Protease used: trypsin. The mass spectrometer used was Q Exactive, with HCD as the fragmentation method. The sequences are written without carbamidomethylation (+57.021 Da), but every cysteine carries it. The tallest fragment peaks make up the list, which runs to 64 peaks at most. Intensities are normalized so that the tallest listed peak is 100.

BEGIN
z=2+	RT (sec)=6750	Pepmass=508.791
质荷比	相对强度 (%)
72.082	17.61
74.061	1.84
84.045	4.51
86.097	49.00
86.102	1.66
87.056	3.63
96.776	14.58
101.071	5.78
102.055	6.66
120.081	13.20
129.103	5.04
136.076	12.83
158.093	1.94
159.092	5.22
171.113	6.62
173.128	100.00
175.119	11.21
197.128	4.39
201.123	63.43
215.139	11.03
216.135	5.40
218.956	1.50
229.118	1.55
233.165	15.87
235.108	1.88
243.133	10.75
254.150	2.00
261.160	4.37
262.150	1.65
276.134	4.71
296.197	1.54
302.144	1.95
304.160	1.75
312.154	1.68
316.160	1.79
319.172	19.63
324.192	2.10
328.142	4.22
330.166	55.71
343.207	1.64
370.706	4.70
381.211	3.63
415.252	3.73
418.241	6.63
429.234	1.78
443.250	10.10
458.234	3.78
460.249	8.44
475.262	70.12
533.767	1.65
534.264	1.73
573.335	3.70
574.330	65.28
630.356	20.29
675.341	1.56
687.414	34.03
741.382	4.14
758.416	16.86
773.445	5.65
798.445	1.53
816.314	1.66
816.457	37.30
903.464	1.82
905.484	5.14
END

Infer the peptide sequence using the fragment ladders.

Taking the precursor at m/z 508.791 with its charge of 2+, we get a neutral mass of 1015.567 Da.

y series, C-terminal residue first, counted from water plus a proton (19.018):
y1 175.119: +156.101 = R
y2 262.150: +87.031 = S
y3 319.172: +57.022 = G
y4 418.241: +99.069 = V
y5 475.262: +57.021 = G
y6 574.330: +99.068 = V
y7 687.414: +113.084 = L/I
y8 816.457: +129.043 = E
From the last y ion to the whole peptide (MH+): 200.12 = a gap (could be L/I + S, or T + V, in either order)

From a start of one proton (1.007), the b ions read from the N-terminal end:
b2 201.123: +200.116 = a gap (could be L/I + S, or T + V, in either order)
b3 330.166: +129.043 = E
b4 443.250: +113.084 = L/I

Partial sequence: <gap 200.116>ELVGVGSR. Any L could be I.

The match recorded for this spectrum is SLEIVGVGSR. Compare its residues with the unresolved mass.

SL accounts for the 200.116 gap (calc. 200.116).
Total: 1015.566 Da calculated, 1015.567 Da from the precursor.

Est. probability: 0.99
Fragment matches:
175.12,y1
262.15,y2
319.17,y3
418.24,y4
475.26,y5
574.33,y6
687.41,y7
816.46,y8
201.12,b2
330.17,b3
443.25,b4
158.09,y1-NH3
302.14,y3-NH3
458.23,y5-NH3
798.45,y8-H2O
312.15,b3-H2O
173.13,a2
415.25,a4
215.14,internal-LE-CO
243.13,internal-LE
72.08,immonium V
84.05,immonium E-H2O
86.10,immonium L/I
102.06,immonium E